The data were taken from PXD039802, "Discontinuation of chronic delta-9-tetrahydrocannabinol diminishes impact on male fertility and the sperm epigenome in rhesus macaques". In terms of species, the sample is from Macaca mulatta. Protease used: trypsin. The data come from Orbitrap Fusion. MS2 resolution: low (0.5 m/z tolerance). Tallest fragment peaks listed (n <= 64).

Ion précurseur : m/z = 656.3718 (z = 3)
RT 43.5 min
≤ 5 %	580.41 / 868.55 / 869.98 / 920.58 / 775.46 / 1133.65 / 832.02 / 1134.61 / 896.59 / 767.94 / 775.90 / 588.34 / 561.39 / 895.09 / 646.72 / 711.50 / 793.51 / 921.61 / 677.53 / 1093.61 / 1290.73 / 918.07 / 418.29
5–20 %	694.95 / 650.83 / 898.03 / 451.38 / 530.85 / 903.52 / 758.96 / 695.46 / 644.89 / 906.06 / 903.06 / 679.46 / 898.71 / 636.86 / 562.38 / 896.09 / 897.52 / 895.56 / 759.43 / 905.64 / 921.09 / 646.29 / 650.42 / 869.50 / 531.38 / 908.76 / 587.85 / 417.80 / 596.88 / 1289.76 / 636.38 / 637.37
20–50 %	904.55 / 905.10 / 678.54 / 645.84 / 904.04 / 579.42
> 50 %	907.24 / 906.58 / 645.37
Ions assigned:
  645.37 b8^2+
  678.54 y3
  579.42 y2
  694.95 b9^2+
  650.83 precursor-18^3+
  451.38 y1
  530.85 b6^2+
  758.96 b10^2+
  679.46 y3 isotope
  562.38 y2-17
  587.85 b7^2+
  1289.76 b8
  580.41 y2 isotope
  775.46 y4-18
  561.39 y2-18
  711.50 b3
  793.51 y4
  1093.61 y7
  1290.73 b8 isotope
Proposed sequence: (+304.21)-RLHYGENDVQK(+304.21) 99%
Mods: a TMTpro tag on the N-terminus and a TMTpro tag on K11; Monoisotopic mass: 1966.0882 Da; Error: +2.8 ppm; Explained intensity: 30%; Bonds covered: 7 of 10; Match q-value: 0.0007; Stretches of unproven order: R1-H3, G5-E6